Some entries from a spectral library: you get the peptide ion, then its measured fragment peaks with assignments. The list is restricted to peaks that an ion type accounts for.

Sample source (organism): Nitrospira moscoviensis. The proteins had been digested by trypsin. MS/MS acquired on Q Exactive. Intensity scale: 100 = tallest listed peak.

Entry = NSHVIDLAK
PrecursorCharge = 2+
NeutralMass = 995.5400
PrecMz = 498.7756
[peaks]
(72.081) 41 Imm-V,
(84.081) 99 Imm-K-NH3,
(86.097) 100 Imm-L/I,
(87.055) 16 a1,
(110.071) 87 Imm-H,
(129.102) 93 y1-H2O,
(130.086) 48 y1-NH3,
(147.112) 79 y1,
(218.148) 26 y2,
(225.097) 15 internal SH,
(237.132) 15 internal HV,
(321.127) 13 b3-H2O,
(331.231) 18 y3,
(339.139) 17 b3,
(398.236) 27 y7++,
(438.202) 12 b4,
(446.260) 12 y4,
(559.343) 12 y5,
(658.402) 21 y6,
(666.316) 14 b6
Probability: 99%

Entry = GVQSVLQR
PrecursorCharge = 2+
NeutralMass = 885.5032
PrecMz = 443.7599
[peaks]
(72.082) 65 Imm-V,
(84.045) 17 Imm-Q-NH3,
(86.097) 40 Imm-L/I,
(101.072) 43 Imm-Q,
(129.103) 100 a2,
(157.098) 21 b2,
(175.119) 29 y1,
(187.108) 5 internal SV,
(198.088) 6 internal QS-H2O,
(216.099) 5 internal QS,
(242.150) 5 internal LQ,
(285.157) 4 b3,
(286.152) 7 y2-NH3,
(303.179) 12 y2,
(356.709) 17 y6-H2O++,
(399.236) 4 y3-NH3,
(416.263) 21 y3,
(515.331) 9 y4,
(602.364) 25 y5,
(713.398) 6 y6-NH3,
(730.423) 11 y6
Probability: 99%

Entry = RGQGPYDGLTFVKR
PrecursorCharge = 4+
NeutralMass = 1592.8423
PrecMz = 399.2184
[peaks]
(112.086) 19 Imm-R-NH3,
(120.081) 61 Imm-F,
(136.076) 83 Imm-Y,
(175.119) 100 y1,
(214.129) 14 b2,
(303.214) 20 y2,
(314.194) 16 a3,
(336.119) 16 internal YDG,
(342.189) 37 b3,
(382.183) 47 b4-NH3,
(402.288) 22 y3,
(549.353) 44 y4,
(650.399) 66 y5,
(820.505) 19 y7,
(935.526) 18 y8
Probability: 99%

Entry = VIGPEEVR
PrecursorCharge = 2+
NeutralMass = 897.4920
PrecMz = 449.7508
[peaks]
(70.065) 11 Imm-P,
(72.081) 55 Imm-V,
(86.096) 100 Imm-L/I,
(127.086) 11 internal GP-CO,
(155.080) 7 internal GP,
(158.091) 2 y1-NH3,
(171.112) 2 internal IG,
(175.118) 13 y1,
(185.164) 95 a2,
(199.106) 1 internal PE-CO,
(213.158) 15 b2,
(227.101) 2 internal PE,
(270.180) 2 b3,
(274.185) 20 y2,
(284.122) 2 internal GPE,
(315.164) 21 y5++,
(334.671) 1 y6-H2O++,
(343.676) 4 y6++,
(356.143) 2 internal PEE,
(403.227) 7 y3,
(413.165) 3 internal GPEE,
(514.261) 3 y4-H2O,
(532.269) 10 y4,
(629.321) 10 y5,
(668.333) 2 y6-H2O,
(669.315) 5 y6-NH3,
(686.342) 71 y6,
(799.428) 5 y7
Probability: 99%

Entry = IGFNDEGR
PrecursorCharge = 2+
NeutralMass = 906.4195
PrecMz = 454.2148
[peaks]
(84.045) 2 Imm-E-H2O,
(86.097) 100 Imm-L/I,
(102.055) 2 Imm-E,
(112.087) 2 Imm-R-NH3,
(120.080) 29 Imm-F,
(143.117) 8 a2,
(158.092) 1 y1-NH3,
(171.112) 8 b2,
(175.118) 7 y1,
(177.102) 5 internal GF-CO,
(205.097) 2 internal GF,
(230.077) 2 internal ND,
(232.140) 8 y2,
(361.181) 10 y3,
(476.207) 4 y4,
(573.225) 4 y5-NH3,
(590.249) 8 y5,
(737.317) 4 y6,
(777.305) 2 y7-NH3,
(794.338) 16 y7
Probability: 99%